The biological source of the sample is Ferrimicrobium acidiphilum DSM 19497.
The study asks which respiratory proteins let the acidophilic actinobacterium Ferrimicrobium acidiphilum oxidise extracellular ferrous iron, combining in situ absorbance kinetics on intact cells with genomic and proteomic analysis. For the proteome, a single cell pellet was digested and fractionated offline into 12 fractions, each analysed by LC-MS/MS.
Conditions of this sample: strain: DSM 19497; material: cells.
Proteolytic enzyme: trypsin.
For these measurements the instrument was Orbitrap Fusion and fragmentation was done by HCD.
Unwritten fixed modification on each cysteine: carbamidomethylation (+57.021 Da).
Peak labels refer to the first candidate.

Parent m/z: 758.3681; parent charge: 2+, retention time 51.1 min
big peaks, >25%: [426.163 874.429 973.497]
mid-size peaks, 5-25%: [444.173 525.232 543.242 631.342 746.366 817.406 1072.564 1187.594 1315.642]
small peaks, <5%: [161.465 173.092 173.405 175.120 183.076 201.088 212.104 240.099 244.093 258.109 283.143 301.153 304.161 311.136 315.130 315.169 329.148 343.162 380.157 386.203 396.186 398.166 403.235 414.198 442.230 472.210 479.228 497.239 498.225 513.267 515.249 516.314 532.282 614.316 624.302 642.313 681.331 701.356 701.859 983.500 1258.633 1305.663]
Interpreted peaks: {"y(1)": 175.120, "y(2)": 304.161, "y(3)": 403.235, "y(4)": 516.314, "y(5)": 631.342, "y(6)": 746.366, "y(7)": 817.406, "y(8)": 874.429, "y(9)": 973.497, "y(10)": 1072.564, "y(11)": 1187.594, "y(12)": 1258.633, "y(13)": 1315.642, "b(2)": 201.088, "b(3)": 258.109, "b(4)": 329.148, "b(5)": 444.173, "b(6)": 543.242, "b(7)": 642.313, "y(3)-17": 386.203, "y(5)-17": 614.316, "b(2)-18": 183.076, "b(3)-18": 240.099, "b(4)-18": 311.136, "b(5)-18": 426.163, "b(6)-18": 525.232, "b(7)-18": 624.302, "a(2)": 173.092, "a(4)": 301.153, "a(6)": 515.249, "internal-GAD": 244.093, "internal-AGAD": 315.130, "internal-GADV": 343.162}
Best candidate: EAGADVVGADDLVER
ID confidence: firm, 99%
PTMs: none
Molecular formula: C62H102N18O26
Calculated mass: 1514.7213 Da
Precursor error: +0.3 ppm
Matched intensity: 89%
Bond coverage: 13 of 14
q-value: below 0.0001
From protein: Large ribosomal subunit protein uL1 (rplA, A0A0D8FYQ8)
Taxon: Ferrimicrobium acidiphilum
Measured neutral mass: 1514.722 Da
Stretches of unproven order: E1-A2